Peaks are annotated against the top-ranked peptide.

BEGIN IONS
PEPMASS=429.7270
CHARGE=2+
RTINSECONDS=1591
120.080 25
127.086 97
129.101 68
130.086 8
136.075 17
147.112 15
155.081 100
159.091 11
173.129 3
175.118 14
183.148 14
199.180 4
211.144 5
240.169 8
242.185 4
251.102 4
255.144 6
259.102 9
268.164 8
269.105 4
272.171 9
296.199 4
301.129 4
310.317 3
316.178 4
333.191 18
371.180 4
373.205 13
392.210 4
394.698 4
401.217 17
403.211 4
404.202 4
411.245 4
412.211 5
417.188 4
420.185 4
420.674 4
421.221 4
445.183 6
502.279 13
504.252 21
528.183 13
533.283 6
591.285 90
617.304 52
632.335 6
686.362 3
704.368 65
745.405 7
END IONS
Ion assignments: 127.086: a2; 129.101: y1-H2O; 130.086: y1-NH3; 147.112: y1; 155.081: b2; 159.091: Imm-W; 183.148: internal-PL-CO; 211.144: internal-PL; 240.169: a3; 259.102: internal-SGN; 268.164: b3; 301.129: internal-NW; 333.191: y2; 392.210: y7-H2O++; 401.217: y7++; 412.211: b5; 445.183: internal-SGNW; 504.252: y4; 591.285: y5; 686.362: y6-H2O; 704.368: y6
Best candidate: GPLSGNWK, firm
Molecular formula: C39H59N11O11; Monoisotopic mass: 857.4396 Da; Precursor mass error: -0.1 ppm; Explained intensity: 70%; Bonds covered: 7 of 7; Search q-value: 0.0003; Source protein: Phosphatidylinositol transfer protein N-terminal domain-containing protein (CELE_Y54F10AR.1, Q965T2); Residues: 178-185

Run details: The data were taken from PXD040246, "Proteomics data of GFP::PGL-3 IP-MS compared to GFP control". Source species: Caenorhabditis elegans. Sample conditions: material: embryos; treatment: heat stress (26 °C); extract: GFP-Trap immunoprecipitation. Digestion protease: trypsin. Tandem mass spectra were obtained on Orbitrap Exploris 480 by means of HCD fragmentation.